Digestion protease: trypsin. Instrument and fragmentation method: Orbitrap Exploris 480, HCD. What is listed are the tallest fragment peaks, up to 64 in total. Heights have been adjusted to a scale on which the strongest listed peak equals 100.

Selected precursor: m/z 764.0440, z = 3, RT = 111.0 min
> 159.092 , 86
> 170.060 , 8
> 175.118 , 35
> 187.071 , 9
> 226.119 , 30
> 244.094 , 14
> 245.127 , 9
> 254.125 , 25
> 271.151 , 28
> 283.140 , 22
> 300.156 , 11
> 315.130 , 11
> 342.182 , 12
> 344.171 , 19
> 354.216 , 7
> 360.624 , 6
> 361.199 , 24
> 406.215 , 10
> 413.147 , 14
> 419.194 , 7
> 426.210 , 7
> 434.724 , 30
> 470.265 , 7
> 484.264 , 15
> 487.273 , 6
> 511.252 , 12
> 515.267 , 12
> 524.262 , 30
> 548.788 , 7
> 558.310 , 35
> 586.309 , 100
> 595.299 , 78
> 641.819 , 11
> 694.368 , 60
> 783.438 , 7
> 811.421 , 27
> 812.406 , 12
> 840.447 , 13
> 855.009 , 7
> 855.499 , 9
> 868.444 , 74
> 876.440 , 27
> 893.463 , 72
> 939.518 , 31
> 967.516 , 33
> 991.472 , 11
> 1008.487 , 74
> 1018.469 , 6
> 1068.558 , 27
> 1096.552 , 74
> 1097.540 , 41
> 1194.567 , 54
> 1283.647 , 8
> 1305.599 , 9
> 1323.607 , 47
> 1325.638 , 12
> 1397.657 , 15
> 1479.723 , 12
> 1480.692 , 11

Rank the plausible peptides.
NRPFAPQGVEWDQAVAYWR (99%)

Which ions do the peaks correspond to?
[(159.09, "imm. W"), (175.12, "y1+"), (226.12, "int(PQ)"), (244.09, "int(DQ)"), (245.13, "int(PF)"), (254.13, "b2-NH3+"), (271.15, "b2+"), (283.14, "int(PQG)"), (315.13, "int(DQA)"), (342.18, "b6++"), (344.17, "y2-NH3+"), (361.20, "y2+"), (406.22, "b7++"), (426.21, "b8-NH3++"), (434.72, "b8++"), (484.26, "b9++"), (511.25, "int(PQGVE)"), (515.27, "b4+"), (524.26, "y3+"), (548.79, "b10++"), (586.31, "b5+"), (595.30, "y4+"), (641.82, "b11++"), (694.37, "y5+"), (811.42, "b7+"), (840.45, "a8+"), (868.44, "b8+"), (876.44, "y7-NH3+"), (893.46, "y7+"), (939.52, "a9+"), (967.52, "b9+"), (991.47, "y8-NH3+"), (1008.49, "y8+"), (1068.56, "a10+"), (1096.55, "b10+"), (1194.57, "y9+"), (1305.60, "y10-H2O+"), (1323.61, "y10+"), (1397.66, "b12+")]